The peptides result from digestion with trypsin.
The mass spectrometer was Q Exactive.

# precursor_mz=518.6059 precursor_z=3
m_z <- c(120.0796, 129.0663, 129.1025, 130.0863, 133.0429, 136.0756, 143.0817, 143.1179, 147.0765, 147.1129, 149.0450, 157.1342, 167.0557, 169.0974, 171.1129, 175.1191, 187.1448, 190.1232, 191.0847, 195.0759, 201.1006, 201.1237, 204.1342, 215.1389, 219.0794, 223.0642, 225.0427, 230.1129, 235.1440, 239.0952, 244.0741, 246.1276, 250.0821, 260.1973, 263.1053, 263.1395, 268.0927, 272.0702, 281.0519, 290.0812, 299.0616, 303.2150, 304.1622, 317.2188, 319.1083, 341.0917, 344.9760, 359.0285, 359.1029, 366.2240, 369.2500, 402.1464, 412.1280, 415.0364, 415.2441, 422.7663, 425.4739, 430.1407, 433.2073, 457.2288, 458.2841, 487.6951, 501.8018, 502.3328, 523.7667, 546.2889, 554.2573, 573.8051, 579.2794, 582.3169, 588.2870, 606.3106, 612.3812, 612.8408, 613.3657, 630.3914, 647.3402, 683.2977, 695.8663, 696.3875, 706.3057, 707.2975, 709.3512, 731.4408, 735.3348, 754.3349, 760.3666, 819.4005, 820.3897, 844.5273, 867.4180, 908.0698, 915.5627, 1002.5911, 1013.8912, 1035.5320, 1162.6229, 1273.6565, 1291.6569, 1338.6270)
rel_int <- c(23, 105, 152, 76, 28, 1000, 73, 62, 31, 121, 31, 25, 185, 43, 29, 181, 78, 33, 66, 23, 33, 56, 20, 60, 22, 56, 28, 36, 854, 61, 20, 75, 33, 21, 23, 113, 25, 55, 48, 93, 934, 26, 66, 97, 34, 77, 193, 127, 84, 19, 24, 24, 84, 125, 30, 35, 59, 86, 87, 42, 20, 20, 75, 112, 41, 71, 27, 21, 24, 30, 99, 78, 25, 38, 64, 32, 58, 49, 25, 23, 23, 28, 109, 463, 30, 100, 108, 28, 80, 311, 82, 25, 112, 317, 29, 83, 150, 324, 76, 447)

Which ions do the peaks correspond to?
y1 = 147.1129 | y2 = 260.1973 | y3 = 317.2188 | y4 = 502.3328 | y5 = 630.3914 | y6 = 731.4408 | y6++ = 366.2240 | y7 = 844.5273 | y7++ = 422.7663 | y8 = 915.5627 | y8++ = 458.2841 | y9 = 1002.5911 | y9++ = 501.8018 | y10 = 1162.6229 | y11 = 1291.6569 | y12++ = 695.8663 | b2 = 263.1395 | y1-H2O = 129.1025 | y1-NH3 = 130.0863 | y5-NH3 = 613.3657 | y11-H2O = 1273.6565 | a2 = 235.1440 | int. GL-CO = 143.1179 | int. GL = 171.1129 | int. LT-CO = 187.1448 | int. LT = 215.1389 | int. TQ = 230.1129 | int. EC[Carbamidomethyl]-H2O = 272.0702 | int. EC[Carbamidomethyl] = 290.0812 | int. C[Carbamidomethyl]SA = 319.1083 | immonium C(cam) = 133.0429 | immonium Y = 136.0756

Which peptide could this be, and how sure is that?
YVEC[Carbamidomethyl]SALTQK[Carbamidomethyl]GLK (0.90)

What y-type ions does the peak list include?
y1, y2, y3, y4, y5, y6, y7, y8, y9, y10, y11 and y12.

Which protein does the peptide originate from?
Cell division control protein 42 homolog (CDC42, P60953, Homo sapiens), residues 154 to 166; number of other genes with the same peptide: 3.

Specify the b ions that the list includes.
b2.

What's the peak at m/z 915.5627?
The ion y8 gives the peak at m/z 915.5627; it corresponds to the last 8 residues (ALTQKGLK), charge 1+.